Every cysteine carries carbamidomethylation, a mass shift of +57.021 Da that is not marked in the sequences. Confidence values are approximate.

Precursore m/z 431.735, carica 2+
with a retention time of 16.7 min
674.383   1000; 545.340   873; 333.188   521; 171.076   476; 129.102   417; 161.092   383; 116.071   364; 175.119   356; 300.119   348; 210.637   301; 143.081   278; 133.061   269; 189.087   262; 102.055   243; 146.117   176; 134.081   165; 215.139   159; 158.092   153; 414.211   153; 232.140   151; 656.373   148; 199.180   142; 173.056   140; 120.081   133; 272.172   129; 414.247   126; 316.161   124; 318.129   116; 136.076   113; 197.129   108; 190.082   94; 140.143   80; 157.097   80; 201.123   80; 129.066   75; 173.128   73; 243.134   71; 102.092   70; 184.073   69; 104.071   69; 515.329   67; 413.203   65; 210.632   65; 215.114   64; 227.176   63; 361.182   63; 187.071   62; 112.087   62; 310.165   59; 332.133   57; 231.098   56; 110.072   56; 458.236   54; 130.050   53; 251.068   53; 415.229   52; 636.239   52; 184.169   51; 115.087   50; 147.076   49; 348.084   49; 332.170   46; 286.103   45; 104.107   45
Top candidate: STELVTGR
How sure: firm, 98%
Modifications: none; Elemental formula: C35H63N11O14; Calculated monoisotopic mass: 861.4556 Da; Share of listed intensity explained: 57%; Stretches of unproven order: S1-T2, L4-V5
Peak annotations: 102.055 -> imm E, 112.087 -> imm R-NH3, 158.092 -> y1-NH3, 161.092 -> a2, 171.076 -> b2-H2O, 173.128 -> VT-CO internal, 175.119 -> y1, 189.087 -> b2, 201.123 -> VT internal, 215.114 -> y2-NH3, 215.139 -> EL-CO internal, 231.098 -> TE internal, 232.140 -> y2, 243.134 -> EL internal, 300.119 -> b3-H2O, 316.161 -> y3-NH3, 318.129 -> b3, 333.188 -> y3, 413.203 -> b4-H2O, 414.247 -> y4-H2O, 415.229 -> y4-NH3, 545.340 -> y5, 656.373 -> y6-H2O, 674.383 -> y6

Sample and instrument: Conditions of this sample: material: paint reconstruction (mock-up). The sample was digested using trypsin. How were the ions fragmented? By HCD.